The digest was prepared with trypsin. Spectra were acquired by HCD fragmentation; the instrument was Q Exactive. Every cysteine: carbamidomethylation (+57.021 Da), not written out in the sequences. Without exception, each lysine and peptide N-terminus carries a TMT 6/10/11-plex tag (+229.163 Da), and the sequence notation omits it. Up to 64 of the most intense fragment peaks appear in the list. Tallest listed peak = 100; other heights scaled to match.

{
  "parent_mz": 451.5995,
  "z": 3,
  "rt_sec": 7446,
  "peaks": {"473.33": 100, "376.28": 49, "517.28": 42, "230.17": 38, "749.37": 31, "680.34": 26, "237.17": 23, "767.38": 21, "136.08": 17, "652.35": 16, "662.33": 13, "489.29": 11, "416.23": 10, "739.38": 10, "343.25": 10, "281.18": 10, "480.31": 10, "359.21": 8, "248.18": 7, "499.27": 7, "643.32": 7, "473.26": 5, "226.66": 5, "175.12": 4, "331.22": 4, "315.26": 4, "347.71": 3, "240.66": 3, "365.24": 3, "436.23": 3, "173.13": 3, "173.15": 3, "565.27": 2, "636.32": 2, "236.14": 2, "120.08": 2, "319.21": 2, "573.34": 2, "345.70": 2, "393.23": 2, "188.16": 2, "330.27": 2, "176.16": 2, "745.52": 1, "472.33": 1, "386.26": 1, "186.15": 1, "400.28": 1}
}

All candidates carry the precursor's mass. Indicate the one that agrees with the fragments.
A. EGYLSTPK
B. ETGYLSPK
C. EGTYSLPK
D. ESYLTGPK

The answer is C, EGTYSLPK.

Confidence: 99%
Assigned peaks: 136.08 imm. Y, 230.17 cleaved tag, 237.17 y(2)(2+), 331.22 a(1), 359.21 b(1), 376.28 y(1), 416.23 b(2), 473.33 y(2), 489.29 a(3), 499.27 b(3)-18, 517.28 b(3), 652.35 a(4), 680.34 b(4), 739.38 a(5), 749.37 b(5)-18, 767.38 b(5)